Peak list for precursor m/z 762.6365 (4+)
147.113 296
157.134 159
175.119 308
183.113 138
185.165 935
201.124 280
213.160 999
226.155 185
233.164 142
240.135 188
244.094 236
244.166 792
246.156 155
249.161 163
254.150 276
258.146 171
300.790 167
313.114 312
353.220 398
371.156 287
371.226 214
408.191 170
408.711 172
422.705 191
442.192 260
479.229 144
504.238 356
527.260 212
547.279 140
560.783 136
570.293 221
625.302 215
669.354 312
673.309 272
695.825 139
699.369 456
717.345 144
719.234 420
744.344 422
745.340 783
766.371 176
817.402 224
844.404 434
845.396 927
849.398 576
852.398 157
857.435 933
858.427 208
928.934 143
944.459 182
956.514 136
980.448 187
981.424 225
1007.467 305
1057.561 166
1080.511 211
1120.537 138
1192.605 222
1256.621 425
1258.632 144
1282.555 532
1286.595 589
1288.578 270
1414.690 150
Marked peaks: 147.11 (y1), 408.19 (y3), 479.23 (y4), 673.31 (y6), 744.34 (y7), 845.40 (y8), 944.46 (y9), 1286.60 (y12), 1414.69 (y13), 745.34 (b6), 844.40 (b7), 422.71 (b7++), 1007.47 (b8), 504.24 (b8++), 560.78 (b9++), 625.30 (b10++), 695.83 (b12-NH3++), 717.35 (a6)
Interpretation: [+57.0215]-ALNDHHVYLEGTLLKPNMVTAGHAC[+57.0215]TK
Estimated probability: 35%
Alternative assignments: ALNDHH[+57.0215]VYLEGTLLKPNMVTAGHAC[+57.0215]TK (prob. 20%); ALNDH[+57.0215]HVYLEGTLLKPNMVTAGHAC[+57.0215]TK (prob. 20%)
Precursor neutral mass: 3046.517 Da

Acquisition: Taxonomy: Rattus norvegicus. enzyme=trypsin. Spectra were acquired by HCD fragmentation; the instrument was Q Exactive.